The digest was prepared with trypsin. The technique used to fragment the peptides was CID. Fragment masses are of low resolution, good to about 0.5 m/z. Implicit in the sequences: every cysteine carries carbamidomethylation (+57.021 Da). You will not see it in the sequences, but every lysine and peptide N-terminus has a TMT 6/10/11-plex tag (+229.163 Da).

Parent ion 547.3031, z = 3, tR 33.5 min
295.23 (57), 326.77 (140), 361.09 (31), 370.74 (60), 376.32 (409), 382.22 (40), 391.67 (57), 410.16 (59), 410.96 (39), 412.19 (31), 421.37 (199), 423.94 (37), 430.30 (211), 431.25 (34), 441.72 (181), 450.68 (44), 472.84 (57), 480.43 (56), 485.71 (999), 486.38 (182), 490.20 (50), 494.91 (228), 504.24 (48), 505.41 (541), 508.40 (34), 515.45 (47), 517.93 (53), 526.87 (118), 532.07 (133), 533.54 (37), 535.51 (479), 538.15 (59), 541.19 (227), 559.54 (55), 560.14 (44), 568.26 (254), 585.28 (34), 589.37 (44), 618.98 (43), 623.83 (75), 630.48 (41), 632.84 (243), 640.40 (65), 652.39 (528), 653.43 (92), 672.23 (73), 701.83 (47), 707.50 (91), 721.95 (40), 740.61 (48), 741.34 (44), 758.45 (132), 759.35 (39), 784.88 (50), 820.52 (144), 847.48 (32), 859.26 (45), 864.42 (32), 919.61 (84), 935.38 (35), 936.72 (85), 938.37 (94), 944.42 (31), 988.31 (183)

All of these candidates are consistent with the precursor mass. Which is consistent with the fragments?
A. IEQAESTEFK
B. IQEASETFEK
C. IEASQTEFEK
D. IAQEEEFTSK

C: IEASQTEFEK.

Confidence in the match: near certain
Assignments: 376.32 (y1); 505.41 (y2); 652.39 (y3); 326.77 (y3++); 441.72 (y5++); 630.48 (b4); 758.45 (b5); 430.30 (b6++); 494.91 (b7++); 568.26 (b8++); 632.84 (b9++); 421.37 (b6-H2O++); 485.71 (b7-H2O++); 515.45 (a3); 653.43 (y3 13C); 759.35 (b5 13C)